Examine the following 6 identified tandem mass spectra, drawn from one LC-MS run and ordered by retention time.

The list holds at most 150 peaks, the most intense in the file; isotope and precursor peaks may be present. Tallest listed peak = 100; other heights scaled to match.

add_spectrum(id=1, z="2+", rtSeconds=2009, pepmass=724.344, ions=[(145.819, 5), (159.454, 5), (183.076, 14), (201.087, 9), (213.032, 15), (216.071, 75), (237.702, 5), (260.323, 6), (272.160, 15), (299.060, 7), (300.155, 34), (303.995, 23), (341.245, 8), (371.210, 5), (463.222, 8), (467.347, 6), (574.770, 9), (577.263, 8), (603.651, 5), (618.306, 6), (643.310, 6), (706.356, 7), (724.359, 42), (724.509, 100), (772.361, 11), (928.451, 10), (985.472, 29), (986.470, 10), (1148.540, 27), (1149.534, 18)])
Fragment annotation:
| m/z | ion |
|---|---|
| 371.210 | y3+ |
| 643.310 | y7+ |
| 772.361 | y8+ |
| 928.451 | y10+ |
| 985.472 | y11+ |
| 1148.540 | y12+ |
| 574.770 | y12++ |
| 201.087 | b2+ |
| 300.155 | b3+ |
| 463.222 | b4+ |
| 577.263 | b6+ |
| 183.076 | b2-H2O+ |
| 272.160 | a3+ |
| 986.470 | y11+ 13C |
| 1149.534 | y12+ 13C |
Rank 1: (+42.01)-SAVYGGVEGGGTHSK [0.99]
Modifications: acetylation on the N-terminus
Monoisotopic mass: 1446.6739 Da
Source protein: N-acetyl-D-glucosamine kinase (nagk, A0A0R4IUJ5)
Neutral mass: 1446.673 Da

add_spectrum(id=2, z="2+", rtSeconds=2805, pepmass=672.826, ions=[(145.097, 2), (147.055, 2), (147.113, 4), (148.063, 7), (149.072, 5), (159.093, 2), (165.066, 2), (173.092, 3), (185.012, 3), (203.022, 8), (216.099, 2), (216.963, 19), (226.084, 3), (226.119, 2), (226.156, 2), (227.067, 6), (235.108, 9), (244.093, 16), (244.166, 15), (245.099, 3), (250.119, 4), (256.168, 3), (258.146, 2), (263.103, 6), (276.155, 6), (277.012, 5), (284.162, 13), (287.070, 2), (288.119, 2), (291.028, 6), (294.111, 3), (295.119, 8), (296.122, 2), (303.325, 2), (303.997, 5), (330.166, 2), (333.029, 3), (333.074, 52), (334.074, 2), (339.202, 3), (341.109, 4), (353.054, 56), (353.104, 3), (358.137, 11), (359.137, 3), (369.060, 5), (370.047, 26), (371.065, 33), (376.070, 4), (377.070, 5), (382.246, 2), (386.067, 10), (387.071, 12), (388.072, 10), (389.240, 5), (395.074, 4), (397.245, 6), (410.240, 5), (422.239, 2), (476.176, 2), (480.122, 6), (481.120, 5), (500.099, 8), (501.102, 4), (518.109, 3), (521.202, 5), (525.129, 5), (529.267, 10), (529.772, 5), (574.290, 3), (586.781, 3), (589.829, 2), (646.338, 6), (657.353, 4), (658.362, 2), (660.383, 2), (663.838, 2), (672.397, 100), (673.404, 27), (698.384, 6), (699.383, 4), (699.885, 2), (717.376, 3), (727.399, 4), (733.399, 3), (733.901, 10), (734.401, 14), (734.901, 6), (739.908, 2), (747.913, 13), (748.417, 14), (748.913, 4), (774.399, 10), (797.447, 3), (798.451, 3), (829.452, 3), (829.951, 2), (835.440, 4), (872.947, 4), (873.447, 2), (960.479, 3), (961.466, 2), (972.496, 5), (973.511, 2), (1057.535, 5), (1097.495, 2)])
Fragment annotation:
| m/z | ion |
|---|---|
| 147.113 | y1+ |
| 646.338 | y6+ |
| 717.376 | y7+ |
| 774.399 | y8+ |
| 960.479 | y9+ |
| 1057.535 | y10+ |
| 529.267 | y10++ |
| 586.781 | y11++ |
| 173.092 | b2+ |
| 288.119 | b3+ |
| 145.097 | a2+ |
| 159.093 | immonium W |
| 529.772 | y10++ 13C |
Rank 1: TADPWGAPSESVK [0.90]
Modifications: none
Monoisotopic mass: 1343.6357 Da
Source protein: Uncharacterized protein isoform X1 (epn1b, A0AC58HZ89)
Neutral mass: 1343.637 Da

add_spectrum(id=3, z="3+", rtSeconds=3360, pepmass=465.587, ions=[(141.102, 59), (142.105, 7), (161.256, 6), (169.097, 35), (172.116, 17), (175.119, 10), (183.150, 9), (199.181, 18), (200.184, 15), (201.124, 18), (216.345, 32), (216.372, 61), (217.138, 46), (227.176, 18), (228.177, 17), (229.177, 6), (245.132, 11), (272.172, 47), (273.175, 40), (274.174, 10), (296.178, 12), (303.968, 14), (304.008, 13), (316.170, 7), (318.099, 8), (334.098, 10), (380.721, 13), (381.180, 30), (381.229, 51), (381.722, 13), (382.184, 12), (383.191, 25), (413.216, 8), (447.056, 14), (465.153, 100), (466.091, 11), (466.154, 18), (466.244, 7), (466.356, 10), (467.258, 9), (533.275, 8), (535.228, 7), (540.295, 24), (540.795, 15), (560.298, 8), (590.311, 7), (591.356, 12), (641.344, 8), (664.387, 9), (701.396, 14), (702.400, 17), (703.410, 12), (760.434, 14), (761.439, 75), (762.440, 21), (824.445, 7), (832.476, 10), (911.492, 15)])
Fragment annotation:
| m/z | ion |
|---|---|
| 824.445 | y7+ |
| 911.492 | y8+ |
| 540.295 | y10++ |
| 245.132 | b2+ |
| 316.170 | b3+ |
| 413.216 | b4+ |
| 560.298 | b11++ |
| 217.138 | a2+ |
| 540.795 | y10++ 13C |
Rank 1: MLAPASALNIHEK [0.90]
Modifications: none
Monoisotopic mass: 1393.7388 Da
Source protein: Phosphatidylinositol transfer protein alpha isoform (pitpnab, A0A8M1RHH5)
Neutral mass: 1393.739 Da

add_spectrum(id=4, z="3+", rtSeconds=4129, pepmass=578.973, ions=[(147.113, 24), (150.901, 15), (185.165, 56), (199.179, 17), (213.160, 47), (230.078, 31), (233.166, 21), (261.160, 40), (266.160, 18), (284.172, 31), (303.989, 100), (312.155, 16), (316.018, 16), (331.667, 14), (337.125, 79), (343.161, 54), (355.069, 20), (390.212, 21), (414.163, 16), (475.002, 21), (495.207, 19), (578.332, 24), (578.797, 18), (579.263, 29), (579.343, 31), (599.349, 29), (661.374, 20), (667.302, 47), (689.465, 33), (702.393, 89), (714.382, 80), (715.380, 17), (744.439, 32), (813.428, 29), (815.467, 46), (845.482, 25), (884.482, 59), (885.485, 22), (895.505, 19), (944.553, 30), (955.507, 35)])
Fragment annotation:
| m/z | ion |
|---|---|
| 147.113 | y1+ |
| 284.172 | y2+ |
| 599.349 | y5+ |
| 714.382 | y6+ |
| 884.482 | y8+ |
| 955.507 | y9+ |
| 661.374 | y13++ |
| 414.163 | b4+ |
| 667.302 | b7+ |
| 266.160 | y2-H2O+ |
| 715.380 | y6+ 13C |
| 885.485 | y8+ 13C |
Rank 1: DPNSPGVLAAVDTTIHK [0.99]
Modifications: none
Monoisotopic mass: 1733.8948 Da
Source protein: Protein disulfide-isomerase A5 (pdia5, A8WG75)
Neutral mass: 1733.897 Da
Likely also present: NDLIQALSQR/2 at m/z 579.32, with b2+ 230.078, b3+ 343.161, y3+ 390.212, y6+ 702.393, y7+ 815.467

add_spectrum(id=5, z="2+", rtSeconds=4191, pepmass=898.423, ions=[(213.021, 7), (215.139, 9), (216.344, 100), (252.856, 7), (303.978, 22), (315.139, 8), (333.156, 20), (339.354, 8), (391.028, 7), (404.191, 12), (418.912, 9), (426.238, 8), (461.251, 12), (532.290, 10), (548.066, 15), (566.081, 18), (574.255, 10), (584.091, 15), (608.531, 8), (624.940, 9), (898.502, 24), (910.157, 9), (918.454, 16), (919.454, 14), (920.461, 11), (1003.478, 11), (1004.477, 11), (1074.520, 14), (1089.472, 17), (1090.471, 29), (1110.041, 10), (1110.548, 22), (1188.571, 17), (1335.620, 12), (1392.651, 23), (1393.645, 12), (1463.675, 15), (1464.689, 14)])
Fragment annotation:
| m/z | ion |
|---|---|
| 461.251 | y3+ |
| 532.290 | y4+ |
| 1003.478 | y8+ |
| 1074.520 | y9+ |
| 1188.571 | y10+ |
| 1392.651 | y12+ |
| 1463.675 | y13+ |
| 333.156 | b3+ |
| 404.191 | b4+ |
| 1335.620 | b13+ |
| 315.139 | b3-H2O+ |
| 1004.477 | y8+ 13C |
| 1393.645 | y12+ 13C |
| 1464.689 | y13+ 13C |
Rank 1: FGQAGFNADVQEAWQK [0.90]
Modifications: none
Monoisotopic mass: 1794.8325 Da
Source protein: Hemoglobin subunit beta-1 (ba1, Q90486)
Neutral mass: 1794.831 Da

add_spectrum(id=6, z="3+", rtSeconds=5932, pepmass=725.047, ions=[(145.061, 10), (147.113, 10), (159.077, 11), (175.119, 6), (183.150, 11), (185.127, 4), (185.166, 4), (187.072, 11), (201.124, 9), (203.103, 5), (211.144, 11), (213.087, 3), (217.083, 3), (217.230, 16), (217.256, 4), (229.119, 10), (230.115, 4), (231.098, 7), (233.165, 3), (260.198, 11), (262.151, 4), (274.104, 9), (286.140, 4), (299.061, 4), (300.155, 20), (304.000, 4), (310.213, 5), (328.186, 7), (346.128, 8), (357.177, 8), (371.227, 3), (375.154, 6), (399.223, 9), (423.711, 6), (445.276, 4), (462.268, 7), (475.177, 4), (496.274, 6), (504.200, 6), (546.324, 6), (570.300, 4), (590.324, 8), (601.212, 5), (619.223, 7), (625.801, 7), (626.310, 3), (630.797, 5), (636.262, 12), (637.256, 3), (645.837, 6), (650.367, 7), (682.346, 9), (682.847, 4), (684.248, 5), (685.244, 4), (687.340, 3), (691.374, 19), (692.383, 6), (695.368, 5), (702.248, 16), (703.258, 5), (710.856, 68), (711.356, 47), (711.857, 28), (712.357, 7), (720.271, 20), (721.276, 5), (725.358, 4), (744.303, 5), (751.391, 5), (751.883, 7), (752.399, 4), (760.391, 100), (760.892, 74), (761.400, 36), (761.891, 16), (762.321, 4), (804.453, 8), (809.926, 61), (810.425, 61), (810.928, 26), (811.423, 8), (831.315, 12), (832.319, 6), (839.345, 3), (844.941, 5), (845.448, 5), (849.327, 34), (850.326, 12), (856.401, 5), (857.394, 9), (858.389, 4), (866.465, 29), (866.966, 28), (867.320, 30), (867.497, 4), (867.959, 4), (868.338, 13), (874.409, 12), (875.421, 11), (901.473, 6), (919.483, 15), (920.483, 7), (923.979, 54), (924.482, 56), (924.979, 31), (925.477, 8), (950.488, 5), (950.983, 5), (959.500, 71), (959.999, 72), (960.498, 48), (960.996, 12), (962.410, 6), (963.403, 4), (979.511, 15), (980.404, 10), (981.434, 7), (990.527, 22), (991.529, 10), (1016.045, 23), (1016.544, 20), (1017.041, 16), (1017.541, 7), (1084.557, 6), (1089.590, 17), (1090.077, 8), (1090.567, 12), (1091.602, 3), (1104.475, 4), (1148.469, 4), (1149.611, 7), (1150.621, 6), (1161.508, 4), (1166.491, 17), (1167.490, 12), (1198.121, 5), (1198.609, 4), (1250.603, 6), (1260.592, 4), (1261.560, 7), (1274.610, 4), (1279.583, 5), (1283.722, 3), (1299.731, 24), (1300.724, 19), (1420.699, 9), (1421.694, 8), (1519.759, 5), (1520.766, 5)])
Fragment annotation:
| m/z | ion |
|---|---|
| 175.119 | y1+ |
| 262.151 | y2+ |
| 462.268 | y4+ |
| 590.324 | y5+ |
| 691.374 | y6+ |
| 804.453 | y7+ |
| 919.483 | y8+ |
| 990.527 | y9+ |
| 1089.590 | y10+ |
| 1299.731 | y12+ |
| 650.367 | y12++ |
| 874.409 | b9+ |
| 901.473 | y8-H2O+ |
| 744.303 | b8-NH3+ |
| 856.401 | b9-H2O+ |
| 692.383 | y6+ 13C |
| 920.483 | y8+ 13C |
| 991.529 | y9+ 13C |
| 1300.724 | y12+ 13C |
Rank 1: QGGLGSM(+15.99)NIPLVADLTQSISR [0.90]
Modifications: oxidation on M7
Monoisotopic mass: 2172.1209 Da
Source protein: Peroxiredoxin-1 (prdx2, Q6DGJ6)
Neutral mass: 2172.119 Da

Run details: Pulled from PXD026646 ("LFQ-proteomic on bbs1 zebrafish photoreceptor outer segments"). Taxon: Danio rerio. Experimental condition: material: photoreceptor outer segments (retina); genotype: bbs1 knockout; time: adult, 5 months; extract: sucrose gradient enriched outer segments. Proteolytic enzyme: trypsin. Mass spectrometer: Q Exactive HF. Fragmentation method: HCD.